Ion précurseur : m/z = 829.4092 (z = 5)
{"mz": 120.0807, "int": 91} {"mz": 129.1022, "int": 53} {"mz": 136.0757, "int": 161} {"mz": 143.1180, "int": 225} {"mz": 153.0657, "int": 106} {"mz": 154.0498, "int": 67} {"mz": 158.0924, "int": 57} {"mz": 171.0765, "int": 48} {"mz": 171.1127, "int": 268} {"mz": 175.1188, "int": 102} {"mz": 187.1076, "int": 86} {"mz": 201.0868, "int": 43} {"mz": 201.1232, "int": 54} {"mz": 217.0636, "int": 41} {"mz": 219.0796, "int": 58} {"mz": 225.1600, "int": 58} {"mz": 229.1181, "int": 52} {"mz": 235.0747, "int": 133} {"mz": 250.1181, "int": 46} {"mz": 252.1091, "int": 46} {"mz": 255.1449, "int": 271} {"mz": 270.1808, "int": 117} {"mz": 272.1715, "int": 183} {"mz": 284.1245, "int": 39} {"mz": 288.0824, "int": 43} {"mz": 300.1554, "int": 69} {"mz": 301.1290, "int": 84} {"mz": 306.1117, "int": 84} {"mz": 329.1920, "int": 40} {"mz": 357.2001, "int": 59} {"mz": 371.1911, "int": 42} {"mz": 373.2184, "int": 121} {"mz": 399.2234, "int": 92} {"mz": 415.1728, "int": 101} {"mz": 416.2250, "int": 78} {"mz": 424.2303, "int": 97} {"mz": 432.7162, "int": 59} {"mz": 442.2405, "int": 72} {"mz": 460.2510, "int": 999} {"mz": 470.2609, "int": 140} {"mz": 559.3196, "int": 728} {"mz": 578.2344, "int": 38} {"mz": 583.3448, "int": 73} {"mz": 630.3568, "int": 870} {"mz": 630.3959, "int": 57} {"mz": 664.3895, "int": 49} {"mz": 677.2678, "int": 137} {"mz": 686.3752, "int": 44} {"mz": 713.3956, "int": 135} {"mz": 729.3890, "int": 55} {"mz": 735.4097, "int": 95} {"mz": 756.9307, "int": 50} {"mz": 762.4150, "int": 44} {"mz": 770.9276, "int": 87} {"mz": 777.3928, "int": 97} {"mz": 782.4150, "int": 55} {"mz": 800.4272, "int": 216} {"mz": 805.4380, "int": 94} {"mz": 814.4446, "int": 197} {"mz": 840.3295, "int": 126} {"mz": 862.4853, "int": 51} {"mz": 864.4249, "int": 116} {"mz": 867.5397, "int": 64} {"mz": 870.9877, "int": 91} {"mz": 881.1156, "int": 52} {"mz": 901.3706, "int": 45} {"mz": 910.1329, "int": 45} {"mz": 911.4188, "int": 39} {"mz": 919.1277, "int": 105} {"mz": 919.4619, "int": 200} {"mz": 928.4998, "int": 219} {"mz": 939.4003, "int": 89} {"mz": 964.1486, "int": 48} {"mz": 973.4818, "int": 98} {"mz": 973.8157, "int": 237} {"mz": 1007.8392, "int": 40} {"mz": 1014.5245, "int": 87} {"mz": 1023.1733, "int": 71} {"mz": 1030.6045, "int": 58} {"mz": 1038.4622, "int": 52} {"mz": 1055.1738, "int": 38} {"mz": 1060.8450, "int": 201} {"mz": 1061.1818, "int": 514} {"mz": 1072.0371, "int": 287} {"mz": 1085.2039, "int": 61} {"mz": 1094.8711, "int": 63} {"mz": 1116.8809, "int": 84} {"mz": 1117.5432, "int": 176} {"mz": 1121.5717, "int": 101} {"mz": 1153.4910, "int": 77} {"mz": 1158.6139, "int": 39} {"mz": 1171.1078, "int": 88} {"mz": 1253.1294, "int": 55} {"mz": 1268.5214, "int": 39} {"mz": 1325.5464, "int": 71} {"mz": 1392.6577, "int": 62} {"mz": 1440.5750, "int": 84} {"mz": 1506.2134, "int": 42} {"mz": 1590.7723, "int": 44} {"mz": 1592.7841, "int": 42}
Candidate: AVVEALKRYPEVNASIDGDDVVYHNYFDVSM(+15.99)AVSTPR, probability 99%
Modifications: oxidation on M31
Calculated monoisotopic mass: 4142.0055 Da
Backbone bonds with an ion: 28 of 36
Protein match: Dihydrolipoyllysine-residue succinyltransferase component of 2-oxoglutarate dehydrogenase complex (sucB, P0AFG7)
Position in protein: 241-277
Observed mass: 4142.010 Da
Residues whose order the peaks leave open: A1-V2, K7-R8, P10-N13, G18-D19, Y23-H24, F27-D28
Assignments: 460.2510 y4 | 630.3568 y6 | 559.3196 y5 | 1061.1818 b28+++ 13C | 1072.0371 b20++ | 255.1449 y2-NH3 | 171.1127 b2 | 973.8157 b26+++ 13C | 143.1180 a2 | 928.4998 b17++ | 800.4272 y8-CH4SO | 1060.8450 b28+++ | 919.4619 b25+++ 13C | 814.4446 b15++ | 272.1715 y2 | 136.0757 immonium Y | 470.2609 b5 | 713.3956 y7-CH4SO | 235.0747 internal SM(+15.99) | 373.2184 y3 | 270.1808 b3 | 864.4249 y8 | 919.1277 b25+++ | 175.1188 y1 | 415.1728 internal YHN | 1121.5717 b21++ | 973.4818 b26+++ | 777.3928 y7 | 735.4097 b13++ | 805.4380 b15-H2O++ | 399.2234 b4 | 870.9877 b16++ | 120.0807 immonium F | 1171.1078 b22++ | 1014.5245 b19++ | 770.9276 b14++ | 187.1076 internal VS | 301.1290 internal YH | 306.1117 internal SM(+15.99)A | 583.3448 b6 | 442.2405 y4-H2O | 300.1554 internal VEA | 867.5397 b8 | 432.7162 y8++ | 1030.6045 b9 | 219.0796 internal M(+15.99)A | 158.0924 y1-NH3 | 201.1232 internal SI | 229.1181 internal VE | 881.1156 b24+++ | 252.1091 internal HN | 1590.7723 b28++ | 762.4150 b14-NH3++ | 201.0868 internal EA | 288.0824 internal DGD | 217.0636 internal SM(+15.99)-H2O | 578.2344 internal YHNY

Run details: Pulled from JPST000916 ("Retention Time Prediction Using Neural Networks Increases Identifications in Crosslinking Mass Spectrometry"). The specimen is from Escherichia coli. Proteins were subjected to digestion with trypsin. These spectra were measured on Q Exactive.